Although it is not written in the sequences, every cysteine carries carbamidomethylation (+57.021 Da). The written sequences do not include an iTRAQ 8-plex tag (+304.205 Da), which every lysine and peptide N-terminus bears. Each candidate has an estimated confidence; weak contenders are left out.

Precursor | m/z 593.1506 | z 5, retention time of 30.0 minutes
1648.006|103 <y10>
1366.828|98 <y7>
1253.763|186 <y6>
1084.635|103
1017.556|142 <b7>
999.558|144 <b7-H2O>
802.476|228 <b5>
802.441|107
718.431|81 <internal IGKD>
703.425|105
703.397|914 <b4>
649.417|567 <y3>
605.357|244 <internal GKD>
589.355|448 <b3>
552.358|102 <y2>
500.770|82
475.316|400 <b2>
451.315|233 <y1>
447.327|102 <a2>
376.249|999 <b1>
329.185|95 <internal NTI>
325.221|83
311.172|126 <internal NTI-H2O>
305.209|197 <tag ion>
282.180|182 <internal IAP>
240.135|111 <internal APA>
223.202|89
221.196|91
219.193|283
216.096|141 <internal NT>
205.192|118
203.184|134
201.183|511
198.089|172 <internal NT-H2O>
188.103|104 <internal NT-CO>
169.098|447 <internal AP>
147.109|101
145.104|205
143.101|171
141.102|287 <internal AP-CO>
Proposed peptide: AVNNVNTIIAPALIGKDPTK
Confidence in the match: confident, 99%
Modifications: only the fixed ones | Calculated monoisotopic mass: 2960.7791 Da | Error: -21.1 ppm | Bond coverage: 12 of 19 | Order not fixed by the main ion series: N6-T7, I8-A10, P11-L13, G15-D17

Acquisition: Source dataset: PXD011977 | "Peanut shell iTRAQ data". The sample material stems from Arachis hypogaea. Sample conditions: run type: fraction series; material: shell; extract: high-pH reversed-phase peptide fraction; itraq channels: mixed treatment conditions. Enzyme used for proteolysis: trypsin. Tandem mass spectra were obtained on TripleTOF 5600.